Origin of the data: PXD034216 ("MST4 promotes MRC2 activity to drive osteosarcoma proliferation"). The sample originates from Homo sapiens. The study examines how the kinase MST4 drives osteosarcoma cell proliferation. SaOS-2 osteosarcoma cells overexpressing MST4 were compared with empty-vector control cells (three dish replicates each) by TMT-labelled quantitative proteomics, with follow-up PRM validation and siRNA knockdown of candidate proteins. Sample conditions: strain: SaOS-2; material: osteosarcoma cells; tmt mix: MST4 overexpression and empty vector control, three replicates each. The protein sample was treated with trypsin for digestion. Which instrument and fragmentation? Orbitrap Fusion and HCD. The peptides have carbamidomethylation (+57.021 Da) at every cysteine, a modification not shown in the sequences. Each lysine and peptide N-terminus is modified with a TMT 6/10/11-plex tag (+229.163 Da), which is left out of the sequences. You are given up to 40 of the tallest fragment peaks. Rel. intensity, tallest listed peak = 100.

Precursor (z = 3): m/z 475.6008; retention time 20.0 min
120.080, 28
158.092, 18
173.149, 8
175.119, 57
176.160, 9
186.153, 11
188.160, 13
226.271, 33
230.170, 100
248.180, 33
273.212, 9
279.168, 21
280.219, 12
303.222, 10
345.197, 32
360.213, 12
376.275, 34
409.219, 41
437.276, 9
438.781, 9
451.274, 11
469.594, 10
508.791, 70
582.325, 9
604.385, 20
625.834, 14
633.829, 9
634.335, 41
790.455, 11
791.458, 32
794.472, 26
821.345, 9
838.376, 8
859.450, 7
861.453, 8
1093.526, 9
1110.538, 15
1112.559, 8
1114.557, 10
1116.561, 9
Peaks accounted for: 230.170 cleaved tag; 508.791 b5++; 175.119 y1; 409.219 y3; 120.080 imm F; 158.092 y1-NH3; 625.834 b7++; 451.274 b4++; 469.594 precursor-H2O+++; 821.345 y7-NH3; 582.325 b6++; 838.376 y7
Top hit: KQGEDFSR (very high, 98%)
PTMs: only the fixed ones; Calculated monoisotopic mass: 1423.7825 Da; Precursor error: -1.4 ppm; Share of listed intensity explained: 45%; Backbone bonds with an ion: 5 of 7; Protein match: Golgi integral membrane protein 4 (GOLIM4, O00461); Location: 141-148; Organism: Homo sapiens; Precursor neutral mass: 1423.781 Da; Order taken from the database: Q2-E4